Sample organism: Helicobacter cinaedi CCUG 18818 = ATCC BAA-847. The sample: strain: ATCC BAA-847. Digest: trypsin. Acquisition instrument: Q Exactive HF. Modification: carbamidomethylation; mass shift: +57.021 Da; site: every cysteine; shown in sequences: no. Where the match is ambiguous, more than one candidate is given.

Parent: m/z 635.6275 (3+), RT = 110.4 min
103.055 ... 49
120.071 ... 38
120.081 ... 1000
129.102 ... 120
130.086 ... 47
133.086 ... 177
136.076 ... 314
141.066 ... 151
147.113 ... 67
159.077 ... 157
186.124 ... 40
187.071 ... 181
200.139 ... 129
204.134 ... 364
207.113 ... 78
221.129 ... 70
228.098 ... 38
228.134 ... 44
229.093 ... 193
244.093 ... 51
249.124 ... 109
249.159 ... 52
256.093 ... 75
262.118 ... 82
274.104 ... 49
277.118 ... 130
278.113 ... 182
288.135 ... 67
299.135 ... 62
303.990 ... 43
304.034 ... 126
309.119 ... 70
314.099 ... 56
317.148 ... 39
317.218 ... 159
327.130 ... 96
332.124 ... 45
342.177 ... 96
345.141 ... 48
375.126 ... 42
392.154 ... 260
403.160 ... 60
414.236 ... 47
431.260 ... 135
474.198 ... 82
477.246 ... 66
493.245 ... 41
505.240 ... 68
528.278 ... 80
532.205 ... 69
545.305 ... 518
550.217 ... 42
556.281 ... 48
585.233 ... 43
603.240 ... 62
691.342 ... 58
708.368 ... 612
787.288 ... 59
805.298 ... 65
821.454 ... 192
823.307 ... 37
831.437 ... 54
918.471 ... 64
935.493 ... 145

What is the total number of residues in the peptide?
Number of residues: 17.

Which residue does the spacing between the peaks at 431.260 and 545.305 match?
Taking the difference yields 114.045, in agreement with asparagine (N), residue mass 114.043.

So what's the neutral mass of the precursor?
The neutral mass is 1903.861 Da, from (m/z − 1.00728) × 3.

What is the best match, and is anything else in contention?
ADGTFEDSFNLYNNIGK
Probability correct: 99%
Other candidates: -

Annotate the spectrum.
120.081 = F immonium | 129.102 = y(1)-18 | 130.086 = y(1)-17 | 136.076 = Y immonium | 147.113 = y(1) | 159.077 = a(2) | 186.124 = y(2)-18 | 187.071 = b(2) | 200.139 = int NL-28 | 204.134 = y(2) | 221.129 = int TF-28 | 228.134 = int NL | 229.093 = int NN | 244.093 = b(3) | 249.124 = int TF | 256.093 = int DGT-18 | 262.118 = int FN | 274.104 = int DGT | 277.118 = int FE | 278.113 = int YN | 317.218 = y(3) | 327.130 = b(4)-18 | 342.177 = int NNI | 345.141 = b(4) | 392.154 = int YNN | 414.236 = y(4)-17 | 431.260 = y(4) | 474.198 = b(5)-18 | 505.240 = int NLYN | 528.278 = y(5)-17 | 545.305 = y(5) | 603.240 = b(6)-18 | 691.342 = y(6)-17 | 708.368 = y(6) | 805.298 = b(8)-18 | 821.454 = y(7) | 823.307 = b(8) | 918.471 = y(8)-17 | 935.493 = y(8)

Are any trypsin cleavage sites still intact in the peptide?
No, none.